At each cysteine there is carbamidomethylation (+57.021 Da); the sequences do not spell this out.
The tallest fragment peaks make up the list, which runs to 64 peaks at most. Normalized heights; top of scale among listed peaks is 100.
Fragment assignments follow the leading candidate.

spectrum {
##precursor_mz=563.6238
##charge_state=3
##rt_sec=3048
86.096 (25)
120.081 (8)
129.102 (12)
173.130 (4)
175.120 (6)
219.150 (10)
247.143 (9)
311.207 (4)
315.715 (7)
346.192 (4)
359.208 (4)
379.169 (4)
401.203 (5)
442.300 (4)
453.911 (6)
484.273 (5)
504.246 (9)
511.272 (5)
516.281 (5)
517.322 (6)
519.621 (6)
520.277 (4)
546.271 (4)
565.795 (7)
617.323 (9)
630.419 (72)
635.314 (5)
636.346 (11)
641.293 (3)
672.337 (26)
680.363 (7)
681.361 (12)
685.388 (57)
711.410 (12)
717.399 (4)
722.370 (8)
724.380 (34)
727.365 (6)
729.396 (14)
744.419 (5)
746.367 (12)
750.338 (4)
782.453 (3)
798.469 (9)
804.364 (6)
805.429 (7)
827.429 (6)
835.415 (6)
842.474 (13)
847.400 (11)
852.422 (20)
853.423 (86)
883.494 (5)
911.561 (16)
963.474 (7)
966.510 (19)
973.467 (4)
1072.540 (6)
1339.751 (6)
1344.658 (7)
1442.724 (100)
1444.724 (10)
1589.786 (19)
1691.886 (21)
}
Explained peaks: y1 +R (175.12); y4 +EAE (504.25); y5 +I (617.32); y6 +E (746.37); y11++ (672.34); y12 +V (1442.72); y13 +F (1589.79); b2 +VF (247.14); b6 (717.40); b6++ (359.21); b9 +PEE (1072.54); a2 (219.15); L/I immonium (86.10); F immonium (120.08)
Top hit: VFVQRSPEEIEAER, 99%
Error: -2.0 ppm
Intensity explained: 29%
Source protein: Translation initiation factor IF-2 (infB, Q3KI84)
Protein's organism: Pseudomonas fluorescens

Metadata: The sample is from Pseudomonas fluorescens. Experimental condition: material: cells; medium: BHI broth; time: 24 h growth; extract: whole-cell lysate, tryptic digest. The proteins were cleaved with trypsin. Mass spectrometer: TripleTOF 6600.